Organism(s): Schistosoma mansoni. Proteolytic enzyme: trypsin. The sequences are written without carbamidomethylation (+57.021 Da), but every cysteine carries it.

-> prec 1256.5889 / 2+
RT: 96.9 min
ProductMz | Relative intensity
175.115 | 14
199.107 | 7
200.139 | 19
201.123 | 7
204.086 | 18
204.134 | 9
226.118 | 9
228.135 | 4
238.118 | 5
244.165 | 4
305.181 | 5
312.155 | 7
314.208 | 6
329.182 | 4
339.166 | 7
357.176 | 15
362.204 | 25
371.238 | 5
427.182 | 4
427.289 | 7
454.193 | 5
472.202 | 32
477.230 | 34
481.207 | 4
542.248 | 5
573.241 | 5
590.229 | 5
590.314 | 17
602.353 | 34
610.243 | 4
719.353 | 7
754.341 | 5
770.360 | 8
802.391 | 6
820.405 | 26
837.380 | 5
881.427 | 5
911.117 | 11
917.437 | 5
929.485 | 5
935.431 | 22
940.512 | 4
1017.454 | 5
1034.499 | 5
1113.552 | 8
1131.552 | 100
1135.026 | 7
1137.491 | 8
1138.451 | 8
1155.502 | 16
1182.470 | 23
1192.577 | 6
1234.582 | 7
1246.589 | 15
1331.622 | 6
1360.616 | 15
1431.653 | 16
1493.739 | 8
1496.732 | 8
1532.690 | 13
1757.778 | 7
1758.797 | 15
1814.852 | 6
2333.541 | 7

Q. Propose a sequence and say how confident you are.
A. {"NIPTGTNGPQTANDPVDTEIDGTGK": "99%"}

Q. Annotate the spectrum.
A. y11+ (1131.55); y5+ (477.23); y8+ (820.41); y4+ (362.20); y9+ (935.43); a2+ (200.14); y6+ (590.31); y14+ (1431.65); int(PTGT) (357.18); y12+ (1246.59); y13+ (1360.62); y15+ (1532.69); y2+ (204.13); int(PQ) (226.12); y11-H2O+ (1113.55); y7+ (719.35); int(PT) (199.11); int(DPV) (312.16); y18+ (1814.85); y8-H2O+ (802.39); y10+ (1034.50); y3+ (305.18); y9-H2O+ (917.44); int(PVDTE) (542.25); int(DPVD) (427.18); b2+ (228.14)

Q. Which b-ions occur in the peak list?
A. b2.

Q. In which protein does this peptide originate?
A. Importin subunit alpha (G4LY37), residues 47 to 71.

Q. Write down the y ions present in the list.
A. y2, y3, y4, y5, y6, y7, y8, y9, y10, y11, y12, y13, y14, y15 and y18.